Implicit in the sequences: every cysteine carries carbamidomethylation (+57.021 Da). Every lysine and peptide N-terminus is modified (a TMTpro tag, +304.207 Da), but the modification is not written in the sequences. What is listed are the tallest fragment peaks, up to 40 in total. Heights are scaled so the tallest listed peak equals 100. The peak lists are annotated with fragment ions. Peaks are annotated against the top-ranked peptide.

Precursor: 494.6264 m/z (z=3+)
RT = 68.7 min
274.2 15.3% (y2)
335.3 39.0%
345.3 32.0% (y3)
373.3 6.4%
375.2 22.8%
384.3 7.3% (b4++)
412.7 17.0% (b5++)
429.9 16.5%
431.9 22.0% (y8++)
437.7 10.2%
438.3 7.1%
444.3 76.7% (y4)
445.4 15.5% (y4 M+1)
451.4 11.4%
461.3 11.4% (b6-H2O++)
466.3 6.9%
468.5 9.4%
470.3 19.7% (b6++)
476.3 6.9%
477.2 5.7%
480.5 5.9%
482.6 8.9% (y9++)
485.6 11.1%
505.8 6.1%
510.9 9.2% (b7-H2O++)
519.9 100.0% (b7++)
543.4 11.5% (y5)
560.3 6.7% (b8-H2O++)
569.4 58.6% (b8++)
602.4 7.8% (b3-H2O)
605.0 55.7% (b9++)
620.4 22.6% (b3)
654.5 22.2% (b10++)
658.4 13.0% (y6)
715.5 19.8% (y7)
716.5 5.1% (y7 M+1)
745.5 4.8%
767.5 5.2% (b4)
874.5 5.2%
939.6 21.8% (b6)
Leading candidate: TLTFGDVVAVR [99%]
Molecular formula: C61[13C]7H113N15[15N]2O19
Precursor mass error: -0.0 ppm
Matched intensity: 77%
Bonds covered: 9 of 10
From protein: Fatty acid-binding protein, brain (FABP7, O15540)
Species: Homo sapiens
Neutral mass: 1480.857 Da
Termini: one end was not made by the enzyme
Stretches of unproven order: T1-L2

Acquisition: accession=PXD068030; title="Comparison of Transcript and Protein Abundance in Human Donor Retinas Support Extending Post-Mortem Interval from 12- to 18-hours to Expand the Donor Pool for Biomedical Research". Organism of origin: Homo sapiens. Experimental condition: material: retina (macular punch inferior to fovea); mixed in multiplex: post-mortem interval 12 h and 18 h, 7 donors; fraction: high pH fraction 29% acetonitrile. The protease here was trypsin. Fragmentation: CID; instrument: Orbitrap Eclipse. MS2 resolution: low (0.5 m/z tolerance).